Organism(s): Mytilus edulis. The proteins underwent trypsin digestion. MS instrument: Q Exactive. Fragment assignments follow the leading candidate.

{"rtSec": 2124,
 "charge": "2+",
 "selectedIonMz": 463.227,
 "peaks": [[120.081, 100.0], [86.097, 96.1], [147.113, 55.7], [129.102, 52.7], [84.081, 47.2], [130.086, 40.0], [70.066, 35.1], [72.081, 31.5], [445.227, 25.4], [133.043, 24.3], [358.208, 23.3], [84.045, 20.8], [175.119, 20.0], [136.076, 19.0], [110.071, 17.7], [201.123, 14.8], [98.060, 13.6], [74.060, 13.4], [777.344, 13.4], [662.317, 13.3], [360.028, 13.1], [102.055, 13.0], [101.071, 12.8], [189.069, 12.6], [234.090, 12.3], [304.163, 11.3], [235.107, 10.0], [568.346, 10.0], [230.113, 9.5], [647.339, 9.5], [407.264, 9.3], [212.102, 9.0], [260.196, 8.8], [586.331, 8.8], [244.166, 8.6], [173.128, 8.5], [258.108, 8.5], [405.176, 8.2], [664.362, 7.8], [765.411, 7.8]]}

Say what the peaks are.
120.081 imm. F, 86.097 imm. L/I, 147.113 y1, 129.102 y1-H2O, 84.081 imm. K-NH3, 130.086 y1-NH3, 133.043 a1, 84.045 imm. E-H2O, 74.060 imm. T, 102.055 imm. E, 101.071 imm. Q, 234.090 a2, 230.113 internal-TQ, 647.339 y5-NH3, 407.264 y3, 212.102 internal-TQ-H2O, 260.196 y2, 258.108 internal-QE, 405.176 internal-QEF, 664.362 y5, 765.411 y6

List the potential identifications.
- C[+57.0215]TQEFIK 99%

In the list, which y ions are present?
y1, y2, y3, y5 and y6.

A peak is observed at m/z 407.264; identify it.
m/z 407.264, ion y3, the last 3 residues (FIK), charge 1+.

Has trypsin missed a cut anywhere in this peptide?
No, none.